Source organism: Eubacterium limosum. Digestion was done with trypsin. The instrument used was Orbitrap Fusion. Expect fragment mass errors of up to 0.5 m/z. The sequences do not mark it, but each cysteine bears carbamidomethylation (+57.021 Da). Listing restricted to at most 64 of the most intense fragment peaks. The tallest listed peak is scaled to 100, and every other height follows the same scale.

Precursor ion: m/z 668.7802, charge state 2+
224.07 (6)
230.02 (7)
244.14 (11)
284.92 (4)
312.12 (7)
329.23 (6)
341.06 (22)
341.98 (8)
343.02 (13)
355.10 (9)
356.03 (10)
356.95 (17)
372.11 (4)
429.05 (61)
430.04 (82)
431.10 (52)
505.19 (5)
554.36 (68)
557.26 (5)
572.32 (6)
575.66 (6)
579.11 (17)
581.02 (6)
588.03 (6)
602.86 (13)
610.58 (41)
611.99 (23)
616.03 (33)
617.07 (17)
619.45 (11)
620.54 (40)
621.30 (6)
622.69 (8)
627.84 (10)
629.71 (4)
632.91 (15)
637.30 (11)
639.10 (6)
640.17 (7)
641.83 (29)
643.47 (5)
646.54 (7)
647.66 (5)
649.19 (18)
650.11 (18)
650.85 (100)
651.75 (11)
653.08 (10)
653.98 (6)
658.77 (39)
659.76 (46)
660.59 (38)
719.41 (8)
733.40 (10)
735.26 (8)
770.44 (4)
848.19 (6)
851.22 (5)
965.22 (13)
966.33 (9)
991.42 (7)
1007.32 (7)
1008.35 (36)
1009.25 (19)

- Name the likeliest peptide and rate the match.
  {"NDVCDDMDKPK": 0.99}

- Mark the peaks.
  b2 230.02
y2 244.14
b3-NH3 312.12
b3 329.23
y3 372.11
y9(2+) 554.36
y10(2+) 611.99
p-H2O(2+) 659.76
b6 719.41
y6 733.40
b8 965.22
b8 13C 966.33
y8-NH3 991.42
y8 1008.35
y8 13C 1009.25

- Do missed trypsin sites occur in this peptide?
  None present.